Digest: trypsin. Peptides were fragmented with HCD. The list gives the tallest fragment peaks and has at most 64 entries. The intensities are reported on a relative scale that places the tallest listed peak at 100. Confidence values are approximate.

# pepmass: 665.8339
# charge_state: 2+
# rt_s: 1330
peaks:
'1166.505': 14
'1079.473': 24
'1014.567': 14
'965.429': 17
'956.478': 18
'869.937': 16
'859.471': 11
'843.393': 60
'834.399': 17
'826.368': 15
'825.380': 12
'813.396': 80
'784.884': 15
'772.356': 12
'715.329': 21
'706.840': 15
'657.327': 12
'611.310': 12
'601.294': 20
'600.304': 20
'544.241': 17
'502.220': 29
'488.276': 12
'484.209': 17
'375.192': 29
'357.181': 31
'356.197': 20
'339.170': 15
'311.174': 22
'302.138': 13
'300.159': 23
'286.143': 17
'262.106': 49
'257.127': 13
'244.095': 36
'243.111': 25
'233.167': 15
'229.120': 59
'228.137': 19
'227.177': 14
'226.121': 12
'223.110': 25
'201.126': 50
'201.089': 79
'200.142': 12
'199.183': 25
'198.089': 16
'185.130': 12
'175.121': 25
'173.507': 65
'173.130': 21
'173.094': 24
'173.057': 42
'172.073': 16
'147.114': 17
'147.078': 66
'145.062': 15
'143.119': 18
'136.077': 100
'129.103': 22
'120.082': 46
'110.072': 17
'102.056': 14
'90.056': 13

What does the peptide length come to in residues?
14 residues.

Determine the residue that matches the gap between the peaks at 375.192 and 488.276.
They sit 113.084 apart, and that matches leucine or isoleucine (L/I) (residue mass 113.084).

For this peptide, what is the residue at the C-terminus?
Alanine (A).

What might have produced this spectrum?
AEVSDVGNAILDGA, probability 99%

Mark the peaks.
  90.056 y_1
  102.056 imm E
  147.078 y_2
  173.094 a_2
  201.089 b_2
  243.111 internal GNA
  244.095 y_3-H2O
  262.106 y_3
  286.143 internal LDG
  300.159 b_3
  302.138 internal VSD
  356.197 internal GNAI
  357.181 y_4-H2O
  375.192 y_4
  484.209 b_5-H2O
  488.276 y_5
  502.220 b_5
  601.294 b_6
  657.327 p-NH3++
  772.356 b_8
  825.380 b_9-H2O
  826.368 b_9-NH3
  843.393 b_9
  956.478 b_10

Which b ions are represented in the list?
b2, b3, b5, b6, b8, b9 and b10.

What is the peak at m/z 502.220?
m/z 502.220 is b_5: the first 5 residues (AEVSD), charge 1+.